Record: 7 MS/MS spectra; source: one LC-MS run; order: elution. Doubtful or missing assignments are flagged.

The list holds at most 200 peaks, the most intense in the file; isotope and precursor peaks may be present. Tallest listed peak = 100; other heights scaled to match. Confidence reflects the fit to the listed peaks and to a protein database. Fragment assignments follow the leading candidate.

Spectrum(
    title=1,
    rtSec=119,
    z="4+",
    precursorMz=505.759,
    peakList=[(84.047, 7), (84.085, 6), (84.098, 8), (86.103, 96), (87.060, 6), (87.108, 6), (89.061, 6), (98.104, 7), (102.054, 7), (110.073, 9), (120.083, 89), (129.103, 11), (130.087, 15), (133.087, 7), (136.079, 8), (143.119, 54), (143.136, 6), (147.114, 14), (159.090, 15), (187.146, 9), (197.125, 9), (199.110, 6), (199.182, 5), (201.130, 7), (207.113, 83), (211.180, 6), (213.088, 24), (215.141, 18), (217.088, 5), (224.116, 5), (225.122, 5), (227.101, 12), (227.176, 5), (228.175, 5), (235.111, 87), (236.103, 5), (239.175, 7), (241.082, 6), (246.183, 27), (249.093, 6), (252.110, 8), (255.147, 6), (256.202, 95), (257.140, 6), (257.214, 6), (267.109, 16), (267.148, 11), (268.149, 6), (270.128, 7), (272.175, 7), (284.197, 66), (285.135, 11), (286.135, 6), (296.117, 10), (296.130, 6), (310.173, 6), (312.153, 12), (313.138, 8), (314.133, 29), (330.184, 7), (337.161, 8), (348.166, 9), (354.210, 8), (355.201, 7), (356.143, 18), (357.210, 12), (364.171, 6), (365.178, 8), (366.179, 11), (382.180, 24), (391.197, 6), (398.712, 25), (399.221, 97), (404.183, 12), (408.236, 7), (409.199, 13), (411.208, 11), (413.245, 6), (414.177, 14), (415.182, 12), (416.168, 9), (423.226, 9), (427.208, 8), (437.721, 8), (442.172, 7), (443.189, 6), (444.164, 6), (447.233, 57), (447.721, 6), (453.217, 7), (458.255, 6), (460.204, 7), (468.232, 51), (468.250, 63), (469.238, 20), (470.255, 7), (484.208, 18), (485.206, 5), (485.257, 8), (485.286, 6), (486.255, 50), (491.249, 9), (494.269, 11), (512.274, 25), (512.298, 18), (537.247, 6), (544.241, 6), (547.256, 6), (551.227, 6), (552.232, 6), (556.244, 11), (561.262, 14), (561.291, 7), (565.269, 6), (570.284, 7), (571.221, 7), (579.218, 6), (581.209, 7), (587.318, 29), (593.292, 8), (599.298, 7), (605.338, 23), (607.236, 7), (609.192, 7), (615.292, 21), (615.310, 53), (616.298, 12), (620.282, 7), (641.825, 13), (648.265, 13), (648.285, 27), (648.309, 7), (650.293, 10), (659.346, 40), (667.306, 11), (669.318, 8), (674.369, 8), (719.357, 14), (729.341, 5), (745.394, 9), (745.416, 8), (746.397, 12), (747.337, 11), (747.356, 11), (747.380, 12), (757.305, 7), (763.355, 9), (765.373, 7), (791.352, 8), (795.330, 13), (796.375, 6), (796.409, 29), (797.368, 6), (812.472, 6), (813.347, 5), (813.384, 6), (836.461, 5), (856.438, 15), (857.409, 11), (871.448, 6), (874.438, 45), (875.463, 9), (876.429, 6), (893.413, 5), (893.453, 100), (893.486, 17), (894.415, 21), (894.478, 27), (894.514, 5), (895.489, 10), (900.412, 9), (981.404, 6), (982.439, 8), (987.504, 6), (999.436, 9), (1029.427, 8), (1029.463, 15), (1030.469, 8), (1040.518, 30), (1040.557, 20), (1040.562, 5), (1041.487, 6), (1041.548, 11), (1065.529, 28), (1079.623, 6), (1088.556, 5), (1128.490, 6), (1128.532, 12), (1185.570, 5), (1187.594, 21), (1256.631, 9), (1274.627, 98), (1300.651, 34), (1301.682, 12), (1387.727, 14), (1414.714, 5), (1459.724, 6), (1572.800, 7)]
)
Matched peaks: 147.114 (y1 +K), 246.183 (y2 +V), 512.274 (y4 +HE), 659.346 (y5 +F), 330.184 (y5++), 796.409 (y6 +H), 398.712 (y6++), 893.453 (y7 +P), 447.233 (y7++), 1040.518 (y8 +F), 1187.594 (y9 +F), 1274.627 (y10 +S), 1387.727 (y11 +I), 284.197 (b2 +[+57.0215]-IL), 399.221 (b3 +D), 486.255 (b4 +S), 746.397 (b6 +FI), 129.103 (y1-H2O), 130.087 (y1-NH3), 357.210 (y3-H2O), 494.269 (y4-H2O), 875.463 (y7-H2O), 876.429 (y7-NH3), 1256.631 (y10-H2O), 468.250 (b4-H2O), 615.310 (b5-H2O), 143.119 (a1), 256.202 (a2), 257.140 (int(HF-CO)), 267.109 (int(HE)), 285.135 (int(HF)), 414.177 (int(FHE)), 648.285 (int(PHFHE)), 747.356 (int(PHFHEV)), 102.054 (imm. E), 110.073 (imm. H), 120.083 (imm. F)
Match: [+57.0215]-ILDSFISFFPHFHEVK (70%); else other (30%)

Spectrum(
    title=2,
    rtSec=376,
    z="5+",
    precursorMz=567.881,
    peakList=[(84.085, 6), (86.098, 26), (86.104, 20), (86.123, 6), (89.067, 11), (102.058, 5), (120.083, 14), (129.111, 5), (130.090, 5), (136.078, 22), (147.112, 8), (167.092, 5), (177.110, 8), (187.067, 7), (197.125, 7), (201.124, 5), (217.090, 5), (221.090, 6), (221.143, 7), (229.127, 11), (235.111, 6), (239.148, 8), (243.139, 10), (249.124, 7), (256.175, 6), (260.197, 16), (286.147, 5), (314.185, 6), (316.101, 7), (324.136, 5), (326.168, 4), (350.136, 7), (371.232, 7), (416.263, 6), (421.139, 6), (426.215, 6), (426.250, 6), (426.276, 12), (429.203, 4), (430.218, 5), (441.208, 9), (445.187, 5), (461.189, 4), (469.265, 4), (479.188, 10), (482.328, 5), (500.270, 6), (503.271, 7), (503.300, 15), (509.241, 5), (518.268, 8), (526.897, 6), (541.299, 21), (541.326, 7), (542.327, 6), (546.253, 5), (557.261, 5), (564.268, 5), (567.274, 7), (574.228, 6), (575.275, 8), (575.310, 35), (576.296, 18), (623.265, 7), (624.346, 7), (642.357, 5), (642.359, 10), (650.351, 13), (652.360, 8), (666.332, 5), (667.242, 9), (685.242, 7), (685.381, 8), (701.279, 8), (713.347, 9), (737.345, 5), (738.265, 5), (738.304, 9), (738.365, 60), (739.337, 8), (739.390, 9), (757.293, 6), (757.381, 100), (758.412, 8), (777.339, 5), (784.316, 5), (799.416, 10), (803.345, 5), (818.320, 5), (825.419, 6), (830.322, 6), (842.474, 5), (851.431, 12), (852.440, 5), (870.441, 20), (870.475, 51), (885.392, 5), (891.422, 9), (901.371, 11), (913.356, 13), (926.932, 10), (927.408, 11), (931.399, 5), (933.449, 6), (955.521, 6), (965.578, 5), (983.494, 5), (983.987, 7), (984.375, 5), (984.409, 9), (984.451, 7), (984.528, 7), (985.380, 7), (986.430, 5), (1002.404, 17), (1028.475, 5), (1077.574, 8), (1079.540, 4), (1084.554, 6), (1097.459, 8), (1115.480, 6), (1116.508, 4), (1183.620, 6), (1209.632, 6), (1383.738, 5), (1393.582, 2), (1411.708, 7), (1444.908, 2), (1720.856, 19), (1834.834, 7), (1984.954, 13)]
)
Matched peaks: 147.112 (y1 +K), 260.197 (y2 +L), 575.310 (y5 +GEE), 738.365 (y6 +Y), 851.431 (y7 +I), 891.422 (y14++), 926.932 (y15++ +A), 256.175 (b2 +VR), 426.276 (b4 +LG), 541.299 (b5 +D), 642.359 (b6 +T), 757.381 (b7 +D), 870.475 (b8 +L), 1183.620 (b11 +IAE), 1720.856 (b15), 1984.954 (b17 +YT), 371.232 (y3-H2O), 500.270 (y4-H2O), 1834.834 (y15-H2O), 239.148 (b2-NH3), 624.346 (b6-H2O), 933.449 (b16-H2O++), 983.987 (b17-H2O++), 984.451 (b17-NH3++), 842.474 (a8), 221.090 (int(YG)), 350.136 (int(YGE)), 574.228 (int(H[+57.0215]DYT)), 86.098 (imm. L/I), 136.078 (imm. Y), 852.440 (y7 isotope)
Match: VRLGDTDLIAEVEH[+57.0215]DYTIYGEELK (45%); else VRLGDTDLIAEVE[+57.0215]HDYTIYGEELK (15%); else VRLGDTDLIAEVEHD[+57.0215]YTIYGEELK (10%); else other (30%)
The site of the modification is ambiguous.

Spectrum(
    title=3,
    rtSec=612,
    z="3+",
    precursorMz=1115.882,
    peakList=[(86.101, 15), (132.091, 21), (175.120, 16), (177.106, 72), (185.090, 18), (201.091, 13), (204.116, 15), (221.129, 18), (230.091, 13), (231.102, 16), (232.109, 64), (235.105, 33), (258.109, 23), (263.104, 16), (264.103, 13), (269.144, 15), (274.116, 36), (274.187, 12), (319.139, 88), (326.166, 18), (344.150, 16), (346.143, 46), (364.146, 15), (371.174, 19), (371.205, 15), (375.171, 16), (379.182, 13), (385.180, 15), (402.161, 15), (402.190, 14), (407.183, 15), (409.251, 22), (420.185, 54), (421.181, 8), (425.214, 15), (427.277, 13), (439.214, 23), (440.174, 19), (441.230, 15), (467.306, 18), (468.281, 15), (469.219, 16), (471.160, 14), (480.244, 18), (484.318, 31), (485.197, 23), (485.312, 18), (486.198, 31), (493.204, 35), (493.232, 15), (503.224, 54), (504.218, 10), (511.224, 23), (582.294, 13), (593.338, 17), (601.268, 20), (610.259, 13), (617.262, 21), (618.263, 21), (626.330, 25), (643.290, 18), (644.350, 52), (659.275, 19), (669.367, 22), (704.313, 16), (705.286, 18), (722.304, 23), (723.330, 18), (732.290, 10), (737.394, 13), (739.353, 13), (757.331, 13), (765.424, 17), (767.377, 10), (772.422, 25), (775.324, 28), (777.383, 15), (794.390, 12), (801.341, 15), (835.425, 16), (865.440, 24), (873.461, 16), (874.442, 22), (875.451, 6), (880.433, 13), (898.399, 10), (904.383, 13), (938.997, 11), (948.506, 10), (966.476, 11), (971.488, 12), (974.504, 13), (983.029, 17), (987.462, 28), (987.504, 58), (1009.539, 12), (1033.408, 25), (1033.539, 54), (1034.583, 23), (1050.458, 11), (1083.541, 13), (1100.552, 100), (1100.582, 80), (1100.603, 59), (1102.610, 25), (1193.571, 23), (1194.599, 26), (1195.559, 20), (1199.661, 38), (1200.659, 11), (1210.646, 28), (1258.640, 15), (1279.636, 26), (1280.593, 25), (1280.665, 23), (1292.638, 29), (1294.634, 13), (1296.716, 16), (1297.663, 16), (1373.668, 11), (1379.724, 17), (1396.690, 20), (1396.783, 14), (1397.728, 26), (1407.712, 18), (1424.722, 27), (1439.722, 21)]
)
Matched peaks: 175.120 (y1 +R), 274.187 (y2 +V), 484.318 (y4 +PL), 644.350 (y5 +C[+57.0215]), 772.422 (y6 +Q), 873.461 (y7 +T), 987.504 (y8 +N), 1100.582 (y9 +L), 1199.661 (y10 +V), 263.104 (b2 +FD), 1373.668 (b12), 467.306 (y4-NH3), 1083.541 (y9-NH3), 235.105 (a2), 1200.659 (y10 isotope)
Match: FDITNNAEQLLNQAANIM[+15.9949]QVLNTQC[+57.0215]PLVR via the M+1 peak (50%); else FDITNNAEQLLN[+0.9840]QAANIM[+15.9949]QVLNTQC[+57.0215]PLVR (10%); else FDITNNAEQLLNQAAN[+0.9840]IM[+15.9949]QVLNTQC[+57.0215]PLVR (10%); else FDITN[+0.9840]NAEQLLNQAANIM[+15.9949]QVLNTQC[+57.0215]PLVR (5%); else other (25%)
The extra dalton could be deamidation or an isotope peak.

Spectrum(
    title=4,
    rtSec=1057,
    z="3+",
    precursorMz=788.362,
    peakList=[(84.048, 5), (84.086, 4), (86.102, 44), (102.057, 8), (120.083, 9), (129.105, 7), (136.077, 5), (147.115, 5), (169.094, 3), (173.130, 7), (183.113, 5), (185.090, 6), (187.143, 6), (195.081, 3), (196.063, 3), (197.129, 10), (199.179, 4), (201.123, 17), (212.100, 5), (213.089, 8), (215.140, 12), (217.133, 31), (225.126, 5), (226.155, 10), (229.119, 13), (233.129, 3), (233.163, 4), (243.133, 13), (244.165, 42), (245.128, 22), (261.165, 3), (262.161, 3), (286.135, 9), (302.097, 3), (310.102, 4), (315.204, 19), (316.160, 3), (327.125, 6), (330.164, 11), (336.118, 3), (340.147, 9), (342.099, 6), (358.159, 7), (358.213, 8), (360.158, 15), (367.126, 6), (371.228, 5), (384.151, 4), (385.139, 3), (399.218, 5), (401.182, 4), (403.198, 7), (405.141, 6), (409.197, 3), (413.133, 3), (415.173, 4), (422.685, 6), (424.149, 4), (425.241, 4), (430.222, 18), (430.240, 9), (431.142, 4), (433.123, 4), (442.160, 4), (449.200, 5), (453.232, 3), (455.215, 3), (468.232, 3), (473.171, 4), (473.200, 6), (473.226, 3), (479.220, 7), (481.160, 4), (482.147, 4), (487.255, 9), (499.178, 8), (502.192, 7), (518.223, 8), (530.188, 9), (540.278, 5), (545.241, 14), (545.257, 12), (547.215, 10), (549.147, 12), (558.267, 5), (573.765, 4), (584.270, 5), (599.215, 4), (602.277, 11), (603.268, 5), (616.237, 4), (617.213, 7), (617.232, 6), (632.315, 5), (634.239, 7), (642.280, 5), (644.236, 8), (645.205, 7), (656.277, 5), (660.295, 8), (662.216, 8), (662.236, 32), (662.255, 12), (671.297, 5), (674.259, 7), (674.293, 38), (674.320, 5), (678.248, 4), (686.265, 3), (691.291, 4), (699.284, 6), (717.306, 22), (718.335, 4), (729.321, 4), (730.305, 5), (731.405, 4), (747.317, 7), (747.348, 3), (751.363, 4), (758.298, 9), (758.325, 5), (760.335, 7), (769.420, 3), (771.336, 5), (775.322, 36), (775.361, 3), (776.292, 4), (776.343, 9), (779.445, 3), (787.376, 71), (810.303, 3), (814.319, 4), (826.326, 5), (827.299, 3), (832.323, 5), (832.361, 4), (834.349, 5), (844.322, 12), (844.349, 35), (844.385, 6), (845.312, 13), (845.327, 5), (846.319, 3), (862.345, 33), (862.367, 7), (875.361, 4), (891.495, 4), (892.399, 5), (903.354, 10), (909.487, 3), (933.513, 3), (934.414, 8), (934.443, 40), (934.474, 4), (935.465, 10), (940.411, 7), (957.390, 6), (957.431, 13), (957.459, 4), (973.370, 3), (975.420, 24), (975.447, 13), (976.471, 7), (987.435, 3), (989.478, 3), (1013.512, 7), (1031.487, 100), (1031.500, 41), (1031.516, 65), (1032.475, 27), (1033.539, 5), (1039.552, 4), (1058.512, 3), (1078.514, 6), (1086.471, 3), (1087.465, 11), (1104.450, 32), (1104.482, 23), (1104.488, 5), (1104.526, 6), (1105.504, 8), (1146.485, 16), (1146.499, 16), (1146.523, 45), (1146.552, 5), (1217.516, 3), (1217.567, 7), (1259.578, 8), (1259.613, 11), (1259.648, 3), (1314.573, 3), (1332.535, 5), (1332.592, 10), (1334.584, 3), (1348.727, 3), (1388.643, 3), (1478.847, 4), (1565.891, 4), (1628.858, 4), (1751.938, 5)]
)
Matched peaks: 147.115 (y1 +K), 244.165 (y2 +P), 315.204 (y3 +A), 430.222 (y4 +D), 545.257 (y5 +D), 674.293 (y6 +E), 934.443 (y8 +FL), 1031.500 (y9 +P), 1146.523 (y10 +D), 573.765 (y10++), 1259.613 (y11 +I), 1388.643 (y12 +E), 751.363 (y13++ +L), 213.089 (b2 +DP), 327.125 (b3 +N), 442.160 (b4 +N[+0.9840]), 499.178 (b5 +G), 662.236 (b6 +Y), 775.322 (b7 +I), 862.367 (b8 +S), 975.447 (b9 +L), 1104.482 (b10 +E), 1217.567 (b11 +I), 1332.592 (b12 +D), 226.155 (y2-H2O), 656.277 (y6-H2O), 1013.512 (y9-H2O), 310.102 (b3-NH3), 424.149 (b4-H2O), 481.160 (b5-H2O), 482.147 (b5-NH3), 644.236 (b6-H2O), 645.205 (b6-NH3), 758.298 (b7-NH3), 844.349 (b8-H2O), 957.431 (b9-H2O), 1086.471 (b10-H2O), 1087.465 (b10-NH3), 1314.573 (b12-H2O), 185.090 (a2), 302.097 (int(DDA)), 330.164 (int(SLE)), 336.118 (int(N[+0.9840]GY)), 340.147 (int(EID-H2O)), 358.159 (int(EID)), 358.213 (int(PFL)), 384.151 (int(PNN[+0.9840]G)), 431.142 (int(EDDA)), 449.200 (int(N[+0.9840]GYI)), 455.215 (int(EIDP)), 487.255 (int(PFLE)), 547.215 (int(PNN[+0.9840]GY)), 602.277 (int(PFLED)), 660.295 (int(PNN[+0.9840]GYI)), 717.306 (int(PFLEDD)), 120.083 (imm. F), 136.077 (imm. Y)
Match: DPNN[+0.9840]GYISLEIDPFLEDDAPK (90%); else DPN[+0.9840]NGYISLEIDPFLEDDAPK (5%)
The site of the modification is ambiguous.
Modifications: deamidation on N4 | Stretches of unproven order: D1-P2, F14-L15

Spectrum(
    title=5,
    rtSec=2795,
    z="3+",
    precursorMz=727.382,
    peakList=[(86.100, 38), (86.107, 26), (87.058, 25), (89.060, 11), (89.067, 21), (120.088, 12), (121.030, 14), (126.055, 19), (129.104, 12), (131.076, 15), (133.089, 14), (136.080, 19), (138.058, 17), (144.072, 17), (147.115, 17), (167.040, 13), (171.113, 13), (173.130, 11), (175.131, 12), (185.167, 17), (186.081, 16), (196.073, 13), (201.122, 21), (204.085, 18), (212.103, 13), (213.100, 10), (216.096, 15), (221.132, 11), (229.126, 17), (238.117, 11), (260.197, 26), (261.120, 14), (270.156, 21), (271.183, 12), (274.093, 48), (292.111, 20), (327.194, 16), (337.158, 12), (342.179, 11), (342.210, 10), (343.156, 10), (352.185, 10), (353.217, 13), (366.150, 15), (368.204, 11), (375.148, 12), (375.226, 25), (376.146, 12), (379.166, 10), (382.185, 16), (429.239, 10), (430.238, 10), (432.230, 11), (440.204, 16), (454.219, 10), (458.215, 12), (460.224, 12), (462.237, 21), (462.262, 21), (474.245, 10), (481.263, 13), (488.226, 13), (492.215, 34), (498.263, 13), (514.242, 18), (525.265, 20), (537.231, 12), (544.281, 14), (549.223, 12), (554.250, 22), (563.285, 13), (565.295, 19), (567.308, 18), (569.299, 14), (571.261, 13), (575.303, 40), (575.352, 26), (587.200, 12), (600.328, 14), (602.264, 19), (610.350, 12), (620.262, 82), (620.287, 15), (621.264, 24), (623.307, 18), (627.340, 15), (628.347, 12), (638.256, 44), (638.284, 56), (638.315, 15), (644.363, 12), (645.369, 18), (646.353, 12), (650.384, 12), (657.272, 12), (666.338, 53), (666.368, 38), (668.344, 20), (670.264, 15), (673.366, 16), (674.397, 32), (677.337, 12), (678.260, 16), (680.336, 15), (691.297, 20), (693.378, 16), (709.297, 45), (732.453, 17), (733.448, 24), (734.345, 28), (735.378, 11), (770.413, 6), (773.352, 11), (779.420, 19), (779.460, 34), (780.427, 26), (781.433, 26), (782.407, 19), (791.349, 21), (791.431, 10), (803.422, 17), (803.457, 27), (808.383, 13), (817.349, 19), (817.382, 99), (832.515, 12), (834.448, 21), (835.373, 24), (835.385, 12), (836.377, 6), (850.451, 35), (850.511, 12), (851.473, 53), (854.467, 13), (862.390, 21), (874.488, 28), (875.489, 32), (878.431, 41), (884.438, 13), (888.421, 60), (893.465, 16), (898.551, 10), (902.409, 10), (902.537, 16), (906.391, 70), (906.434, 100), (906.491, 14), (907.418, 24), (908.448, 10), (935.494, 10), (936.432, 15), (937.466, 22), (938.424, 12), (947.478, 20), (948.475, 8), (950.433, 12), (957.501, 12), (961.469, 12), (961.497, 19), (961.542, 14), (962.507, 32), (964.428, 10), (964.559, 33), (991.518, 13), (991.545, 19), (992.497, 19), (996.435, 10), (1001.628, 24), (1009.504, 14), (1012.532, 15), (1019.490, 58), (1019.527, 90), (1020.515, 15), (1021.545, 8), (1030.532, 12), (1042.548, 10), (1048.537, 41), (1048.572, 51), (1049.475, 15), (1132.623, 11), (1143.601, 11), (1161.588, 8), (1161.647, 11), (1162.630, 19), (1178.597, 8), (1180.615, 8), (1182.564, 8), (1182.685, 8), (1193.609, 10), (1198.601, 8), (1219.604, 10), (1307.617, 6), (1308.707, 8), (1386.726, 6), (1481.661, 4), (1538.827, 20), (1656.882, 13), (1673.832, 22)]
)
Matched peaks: 147.115 (y1 +K), 260.197 (y2 +I), 375.226 (y3 +D), 462.262 (y4 +S), 575.352 (y5 +I), 674.397 (y6 +V), 803.457 (y7 +E), 874.488 (y8 +A), 481.263 (y9++ +S), 1048.537 (y10 +S), 1161.647 (y11 +L), 492.215 (b3 +[+57.0215]-RYD), 734.345 (b5 +EL), 835.385 (b6 +T), 906.434 (b7 +A), 1019.527 (b8 +L), 1132.623 (b9 +L), 803.422 (b14++), 129.104 (y1-H2O), 429.239 (y8-NH3++), 1030.532 (y10-H2O), 893.465 (y17-H2O++), 817.382 (b6-H2O), 888.421 (b7-H2O), 680.336 (b12-H2O++), 991.518 (a8)
Match: [+57.0215]-RYDELTALLSSAEVISDIK (50%); else RYD[+57.0215]ELTALLSSAEVISDIK (15%); else other (35%)
The site of the modification is ambiguous.

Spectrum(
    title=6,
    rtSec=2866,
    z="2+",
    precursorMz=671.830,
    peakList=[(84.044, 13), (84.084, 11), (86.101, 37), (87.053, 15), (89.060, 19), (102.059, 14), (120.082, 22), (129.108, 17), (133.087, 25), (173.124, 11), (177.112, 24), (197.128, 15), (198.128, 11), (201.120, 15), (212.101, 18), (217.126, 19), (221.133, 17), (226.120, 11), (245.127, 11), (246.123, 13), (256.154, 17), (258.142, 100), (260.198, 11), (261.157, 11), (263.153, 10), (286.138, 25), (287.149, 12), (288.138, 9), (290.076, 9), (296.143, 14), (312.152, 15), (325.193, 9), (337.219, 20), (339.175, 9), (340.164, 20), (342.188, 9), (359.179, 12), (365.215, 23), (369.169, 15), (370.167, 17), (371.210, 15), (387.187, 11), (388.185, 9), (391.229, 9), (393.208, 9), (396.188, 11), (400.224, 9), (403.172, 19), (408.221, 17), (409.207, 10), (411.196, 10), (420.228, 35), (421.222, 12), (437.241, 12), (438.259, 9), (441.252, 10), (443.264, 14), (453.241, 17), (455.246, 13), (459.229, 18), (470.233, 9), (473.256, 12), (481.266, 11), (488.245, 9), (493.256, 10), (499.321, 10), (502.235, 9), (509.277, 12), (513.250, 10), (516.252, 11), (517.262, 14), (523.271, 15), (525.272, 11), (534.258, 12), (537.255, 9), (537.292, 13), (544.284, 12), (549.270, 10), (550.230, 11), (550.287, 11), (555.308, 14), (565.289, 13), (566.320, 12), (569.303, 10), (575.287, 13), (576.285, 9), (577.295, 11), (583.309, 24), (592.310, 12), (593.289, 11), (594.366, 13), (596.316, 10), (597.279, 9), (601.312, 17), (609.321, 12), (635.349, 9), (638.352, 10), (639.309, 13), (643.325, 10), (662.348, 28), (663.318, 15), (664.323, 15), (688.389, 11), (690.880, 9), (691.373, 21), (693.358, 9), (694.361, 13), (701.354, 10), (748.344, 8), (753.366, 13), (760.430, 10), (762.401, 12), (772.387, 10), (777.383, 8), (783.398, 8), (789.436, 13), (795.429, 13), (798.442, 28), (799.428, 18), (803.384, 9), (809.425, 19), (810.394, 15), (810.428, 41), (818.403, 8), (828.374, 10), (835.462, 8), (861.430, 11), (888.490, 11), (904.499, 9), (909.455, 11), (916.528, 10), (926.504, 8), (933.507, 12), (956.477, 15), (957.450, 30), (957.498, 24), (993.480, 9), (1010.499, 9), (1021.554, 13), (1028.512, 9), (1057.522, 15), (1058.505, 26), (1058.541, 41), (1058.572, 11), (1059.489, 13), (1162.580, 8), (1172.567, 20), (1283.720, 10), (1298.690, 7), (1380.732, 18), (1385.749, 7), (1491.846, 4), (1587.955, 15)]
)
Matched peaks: 260.198 (y2 +LK), 420.228 (y3 +C[+57.0215]), 549.270 (y4 +E), 662.348 (y5 +L), 809.425 (y6 +F), 956.477 (y7 +F), 1057.522 (y8 +T), 286.138 (b2 +[+57.0215]-DL), 387.187 (b3 +T), 534.258 (b4 +F), 470.233 (y7-NH3++), 577.295 (y9-NH3++), 516.252 (b4-H2O), 258.142 (a2), 663.318 (precursor-NH3++), 84.044 (imm. E-H2O), 120.082 (imm. F)
Match: [+57.0215]-DLTFFLEC[+57.0215]LK (60%); else D[+57.0215]LTFFLEC[+57.0215]LK (15%); else other (25%)
The site of the modification is ambiguous.

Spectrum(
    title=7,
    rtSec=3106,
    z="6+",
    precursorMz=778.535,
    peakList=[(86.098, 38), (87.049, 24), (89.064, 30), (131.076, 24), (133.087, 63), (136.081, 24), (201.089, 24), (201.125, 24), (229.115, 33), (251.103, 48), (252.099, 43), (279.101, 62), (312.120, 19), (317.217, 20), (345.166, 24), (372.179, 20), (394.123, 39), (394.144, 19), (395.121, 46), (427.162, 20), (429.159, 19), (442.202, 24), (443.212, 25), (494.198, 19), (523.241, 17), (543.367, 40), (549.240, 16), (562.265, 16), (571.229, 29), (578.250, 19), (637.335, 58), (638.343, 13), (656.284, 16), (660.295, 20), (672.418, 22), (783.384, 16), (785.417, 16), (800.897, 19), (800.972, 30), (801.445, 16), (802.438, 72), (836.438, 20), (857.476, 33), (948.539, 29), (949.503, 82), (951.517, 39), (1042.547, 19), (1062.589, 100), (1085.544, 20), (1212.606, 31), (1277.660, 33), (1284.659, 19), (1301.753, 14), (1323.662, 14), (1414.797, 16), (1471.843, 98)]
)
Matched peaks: 637.335 (y5), 949.503 (y8 +QAL), 279.101 (b2 +DY), 394.123 (b3 +D), 251.103 (a2), 86.098 (imm. L/I), 638.343 (y5 isotope)
Match: DYDTTPPVVRWLNEQRYYGGGYGSTQATFM[+15.9949]VFQALAQYQK via the M+1 peak (55%); else other (45%)

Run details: Sample conditions: organism: Helicobacter pylori. Protein digestion was performed with trypsin.